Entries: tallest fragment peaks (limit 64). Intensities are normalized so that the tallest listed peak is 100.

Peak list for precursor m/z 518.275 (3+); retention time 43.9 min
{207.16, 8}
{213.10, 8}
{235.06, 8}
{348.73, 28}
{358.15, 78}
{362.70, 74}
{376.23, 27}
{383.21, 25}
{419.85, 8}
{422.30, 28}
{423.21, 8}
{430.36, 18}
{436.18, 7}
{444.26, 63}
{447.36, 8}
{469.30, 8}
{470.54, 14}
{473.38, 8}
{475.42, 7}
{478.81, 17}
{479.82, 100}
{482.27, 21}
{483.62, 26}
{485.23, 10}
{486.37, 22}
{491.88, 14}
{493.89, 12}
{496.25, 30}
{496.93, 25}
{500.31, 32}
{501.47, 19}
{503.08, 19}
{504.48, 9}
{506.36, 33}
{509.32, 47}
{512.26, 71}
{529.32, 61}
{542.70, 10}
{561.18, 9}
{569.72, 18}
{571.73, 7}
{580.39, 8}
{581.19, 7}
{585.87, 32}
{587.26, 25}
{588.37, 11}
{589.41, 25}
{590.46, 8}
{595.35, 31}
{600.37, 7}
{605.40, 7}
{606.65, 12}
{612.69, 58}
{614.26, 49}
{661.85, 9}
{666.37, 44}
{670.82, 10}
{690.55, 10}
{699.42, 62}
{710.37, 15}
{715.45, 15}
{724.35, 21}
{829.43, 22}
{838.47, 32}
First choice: [TMT6plex]-NQDHYAVLGLGH (prob. 99%)
Modified residues: a TMT 6/10/11-plex tag on the N-terminus
Elemental formula: C66[13C]4H106N19[15N]O20
Theoretical neutral mass: 1551.7997 Da
From protein: DnaJ homolog subfamily C member 2 (DNAJC2, Q99543)
Protein positions: 86-97
Peptide ends: one end was not made by the enzyme
Fragment matches: 213.10 y2, 383.21 y4, 496.25 y5, 595.35 y6, 666.37 y7, 829.43 y8, 587.26 b3, 724.35 b4, 362.70 b4++, 479.82 b6++, 529.32 b7++, 585.87 b8++, 614.26 b9++, 670.82 b10++, 699.42 b11++, 661.85 b10-H2O++, 690.55 b11-H2O++, 444.26 a2, 512.26 precursor-H2O+++, 588.37 b3 isotope

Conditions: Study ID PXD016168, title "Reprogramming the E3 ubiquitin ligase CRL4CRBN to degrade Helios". The sample material stems from Homo sapiens. Digested with trypsin. Run on Orbitrap Fusion Lumos, fragmented with CID. Fragments were measured at unit resolution, so match them within 0.5 m/z.